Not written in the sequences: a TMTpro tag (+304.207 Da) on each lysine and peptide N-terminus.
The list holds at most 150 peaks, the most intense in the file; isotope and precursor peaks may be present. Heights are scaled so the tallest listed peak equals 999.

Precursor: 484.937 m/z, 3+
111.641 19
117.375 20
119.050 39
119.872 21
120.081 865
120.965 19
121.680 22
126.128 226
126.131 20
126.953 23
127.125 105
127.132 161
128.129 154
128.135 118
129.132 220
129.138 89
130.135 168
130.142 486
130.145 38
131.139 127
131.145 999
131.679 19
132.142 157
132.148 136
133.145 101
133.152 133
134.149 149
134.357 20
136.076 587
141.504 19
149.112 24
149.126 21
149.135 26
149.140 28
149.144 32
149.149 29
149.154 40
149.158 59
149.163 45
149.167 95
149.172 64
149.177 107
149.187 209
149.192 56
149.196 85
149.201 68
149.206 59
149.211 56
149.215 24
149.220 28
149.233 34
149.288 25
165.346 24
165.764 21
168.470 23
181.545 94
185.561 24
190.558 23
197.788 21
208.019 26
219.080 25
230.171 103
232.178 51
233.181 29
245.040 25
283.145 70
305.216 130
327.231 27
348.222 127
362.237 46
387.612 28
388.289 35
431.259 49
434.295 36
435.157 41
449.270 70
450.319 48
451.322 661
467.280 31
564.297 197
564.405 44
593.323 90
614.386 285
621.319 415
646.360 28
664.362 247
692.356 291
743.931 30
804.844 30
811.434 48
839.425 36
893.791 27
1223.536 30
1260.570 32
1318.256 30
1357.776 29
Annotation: reporter at 131.145; F immonium at 120.081; y1 at 451.322; Y immonium at 136.076; reporter at 130.142; b4 at 621.319; b5 at 692.356; y2 at 614.386; a5 at 664.362; reporter at 126.128; reporter at 129.132; b3 at 564.297; reporter at 130.135; reporter at 127.132; reporter at 132.142; reporter at 128.129; reporter at 134.149; reporter at 132.148; reporter at 133.152; intact tag at 305.216; reporter at 131.139; reporter at 128.135; reporter at 127.125; reporter at 133.145; a4 at 593.323; reporter at 129.138; b2 at 449.270; b2-18 at 431.259; a6 at 811.434; b1 at 362.237; reporter at 130.145; b6 at 839.425; y1-17 at 434.295; reporter at 126.131
Candidate sequences: {"GSN[+0.9840]GAFYK": "very strong"}
Modified residues: deamidation on N3
Calculated mass: 1451.7906 Da
Order taken from the database: none

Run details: The sample under study is from Mus musculus. Recorded for this sample: strain: Ts65Dn x B6C3F1 offspring; material: cerebral cortex synaptic fraction; extract: Triton-insoluble synaptic fraction. Protease: trypsin. For these measurements the instrument was Orbitrap Fusion.